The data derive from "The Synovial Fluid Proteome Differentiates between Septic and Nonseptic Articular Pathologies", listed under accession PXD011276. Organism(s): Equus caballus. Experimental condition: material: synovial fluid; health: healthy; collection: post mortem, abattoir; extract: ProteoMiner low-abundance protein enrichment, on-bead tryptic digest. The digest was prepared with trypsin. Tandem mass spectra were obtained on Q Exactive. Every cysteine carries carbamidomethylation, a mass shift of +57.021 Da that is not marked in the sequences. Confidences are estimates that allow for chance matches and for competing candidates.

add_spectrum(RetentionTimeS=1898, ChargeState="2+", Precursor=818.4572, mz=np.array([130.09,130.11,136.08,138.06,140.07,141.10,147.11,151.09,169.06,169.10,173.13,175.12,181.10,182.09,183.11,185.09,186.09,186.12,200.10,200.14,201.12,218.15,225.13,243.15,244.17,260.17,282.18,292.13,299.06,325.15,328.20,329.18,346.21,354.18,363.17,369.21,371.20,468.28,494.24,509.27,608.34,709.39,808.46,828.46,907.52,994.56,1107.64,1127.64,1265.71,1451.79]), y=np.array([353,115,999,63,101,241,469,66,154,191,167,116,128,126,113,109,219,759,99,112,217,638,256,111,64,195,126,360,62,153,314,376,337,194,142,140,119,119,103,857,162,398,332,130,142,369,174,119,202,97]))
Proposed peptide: GKGQGTLSVVTVYQAK
Assignment confidence: 0.99
Formula: C72H122N20O23
Explained intensity: 78%
Protein: Complement C3 (C3, F7BTW7)
Location: 1335-1350
Taxon: Equus caballus
Neutral mass: 1634.900 Da
Order taken from the database: G1-K2, G5-T6
Fragment assignments:
y1	147.11
y2	218.15
y3	346.21
y4	509.27
y5	608.34
y6	709.39
y7	808.46
y8	907.52
y9	994.56
y10	1107.64
y12	1265.71
b2	186.12
b3	243.15
b4	371.20
b9	828.46
b12	1127.64
y1-NH3	130.09
y2-H2O	200.14
y2-NH3	201.12
y3-H2O	328.20
y3-NH3	329.18
b2-NH3	169.10
b3-H2O	225.13
b4-NH3	354.18
int(GQ)	186.09
int(QA)	200.10
int(YQ)	292.13
int(YQA)	363.17
Imm-Y	136.08